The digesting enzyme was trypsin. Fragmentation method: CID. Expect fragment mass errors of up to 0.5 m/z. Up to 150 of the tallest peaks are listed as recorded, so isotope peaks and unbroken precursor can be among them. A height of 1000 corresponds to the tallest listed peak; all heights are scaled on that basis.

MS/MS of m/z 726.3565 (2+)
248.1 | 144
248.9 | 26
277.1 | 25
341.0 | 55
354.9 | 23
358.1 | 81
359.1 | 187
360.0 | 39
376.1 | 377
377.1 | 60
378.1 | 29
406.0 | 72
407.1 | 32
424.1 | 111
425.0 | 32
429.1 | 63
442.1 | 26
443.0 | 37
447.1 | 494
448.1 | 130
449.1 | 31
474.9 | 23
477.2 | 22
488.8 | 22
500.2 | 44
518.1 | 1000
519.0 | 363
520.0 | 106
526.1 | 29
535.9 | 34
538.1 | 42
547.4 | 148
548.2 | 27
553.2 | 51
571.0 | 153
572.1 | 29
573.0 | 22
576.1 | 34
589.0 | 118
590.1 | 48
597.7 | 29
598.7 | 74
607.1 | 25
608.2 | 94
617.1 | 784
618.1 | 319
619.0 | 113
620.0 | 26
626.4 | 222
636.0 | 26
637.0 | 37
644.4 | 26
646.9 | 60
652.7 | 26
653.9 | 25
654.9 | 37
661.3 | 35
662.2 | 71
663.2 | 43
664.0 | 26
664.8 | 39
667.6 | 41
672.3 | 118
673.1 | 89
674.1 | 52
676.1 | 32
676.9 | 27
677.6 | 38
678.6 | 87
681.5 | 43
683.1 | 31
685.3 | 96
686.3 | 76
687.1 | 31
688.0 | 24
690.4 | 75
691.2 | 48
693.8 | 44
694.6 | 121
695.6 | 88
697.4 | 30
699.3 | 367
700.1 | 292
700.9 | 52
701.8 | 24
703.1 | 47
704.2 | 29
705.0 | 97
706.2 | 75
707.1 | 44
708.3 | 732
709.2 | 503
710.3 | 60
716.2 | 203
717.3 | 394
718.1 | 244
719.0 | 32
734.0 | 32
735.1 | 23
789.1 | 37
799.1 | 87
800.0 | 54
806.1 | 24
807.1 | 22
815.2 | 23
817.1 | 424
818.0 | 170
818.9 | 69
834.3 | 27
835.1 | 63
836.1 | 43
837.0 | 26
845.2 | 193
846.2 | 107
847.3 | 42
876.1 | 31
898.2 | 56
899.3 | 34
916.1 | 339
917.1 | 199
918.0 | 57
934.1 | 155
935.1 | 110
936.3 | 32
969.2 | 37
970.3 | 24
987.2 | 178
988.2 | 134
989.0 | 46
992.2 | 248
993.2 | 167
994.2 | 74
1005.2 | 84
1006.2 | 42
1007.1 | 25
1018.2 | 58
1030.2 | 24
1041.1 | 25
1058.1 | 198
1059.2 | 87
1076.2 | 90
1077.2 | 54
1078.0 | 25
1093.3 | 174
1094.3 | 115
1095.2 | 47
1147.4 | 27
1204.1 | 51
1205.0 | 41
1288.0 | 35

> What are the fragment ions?
248.1 y2
341.0 b4-H2O
358.1 y3-H2O
359.1 b4
360.0 b4 isotope
376.1 y3
377.1 y3 isotope
429.1 y4-H2O
442.1 b5-H2O
447.1 y4
448.1 y4 isotope
518.1 y5
519.0 y5 isotope
547.4 y10^2+
589.0 b6-H2O
590.1 b6-H2O isotope
607.1 b6
617.1 y6
618.1 y6 isotope
626.4 y12^2+
716.2 y7
717.3 p-H2O^2+
817.1 b8-H2O
818.0 b8-H2O isotope
835.1 b8
836.1 b8 isotope
845.2 y8
846.2 y8 isotope
916.1 b9-H2O
917.1 b9-H2O isotope
934.1 b9
935.1 b9 isotope
987.2 b10-H2O
988.2 b10-H2O isotope
992.2 y9
993.2 y9 isotope
1005.2 b10
1006.2 b10 isotope
1058.1 b11-H2O
1059.2 b11-H2O isotope
1076.2 b11
1077.2 b11 isotope
1093.3 y10
1094.3 y10 isotope

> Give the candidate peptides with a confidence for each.
EAGTTM[Oxidation]EVVAAQTK
Confidence in the match: secure, 99%

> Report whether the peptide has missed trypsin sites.
Count: 0.

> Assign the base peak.
Ion: y5. m/z: 518.1. Corresponds to the last 5 residues (AAQTK), charge 1+.

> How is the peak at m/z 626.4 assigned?
The ion observed at m/z 626.4 is y12^2+. It represents the last 12 residues (GTTMEVVAAQTK), charge 2+.